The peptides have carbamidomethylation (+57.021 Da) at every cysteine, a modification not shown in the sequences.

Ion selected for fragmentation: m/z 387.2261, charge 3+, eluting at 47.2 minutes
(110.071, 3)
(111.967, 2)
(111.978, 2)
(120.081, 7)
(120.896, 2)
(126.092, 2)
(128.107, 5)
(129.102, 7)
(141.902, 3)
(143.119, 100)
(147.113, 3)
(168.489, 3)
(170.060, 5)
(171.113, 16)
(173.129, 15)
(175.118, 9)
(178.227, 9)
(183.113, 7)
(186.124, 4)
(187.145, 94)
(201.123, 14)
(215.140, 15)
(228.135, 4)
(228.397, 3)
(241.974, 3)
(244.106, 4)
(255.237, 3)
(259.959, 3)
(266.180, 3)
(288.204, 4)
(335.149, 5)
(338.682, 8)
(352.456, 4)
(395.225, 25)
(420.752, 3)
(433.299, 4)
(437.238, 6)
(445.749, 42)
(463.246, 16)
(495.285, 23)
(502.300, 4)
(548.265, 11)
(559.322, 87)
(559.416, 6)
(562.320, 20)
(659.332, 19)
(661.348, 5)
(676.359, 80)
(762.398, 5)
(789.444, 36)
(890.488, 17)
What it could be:
* GLVTINVCRK [0.99]
Modifications: only the fixed ones
Molecular formula: C49H90N16O14S
Calculated mass: 1158.6543 Da
Precursor error: +1.9 ppm
Bonds covered: 7 of 9
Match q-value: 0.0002
Order not fixed by the main ion series: G1-L2, C8-R9
Fragment assignments: 147.113 y1, 463.246 y3, 562.320 y4, 676.359 y5, 338.682 y5 2+, 789.444 y6, 395.225 y6 2+, 890.488 y7, 445.749 y7 2+, 495.285 y8 2+, 171.113 b2, 129.102 y1-H2O, 659.332 y5-NH3, 437.238 y7-NH3 2+, 143.119 a2, 173.129 int(VT-CO), 183.113 int(VT-H2O), 187.145 int(TI-CO), 201.123 int(VT), 215.140 int(TI), 228.135 int(IN)

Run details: The peptides come from proteins digested with trypsin. Measured on Orbitrap Fusion Lumos (HCD).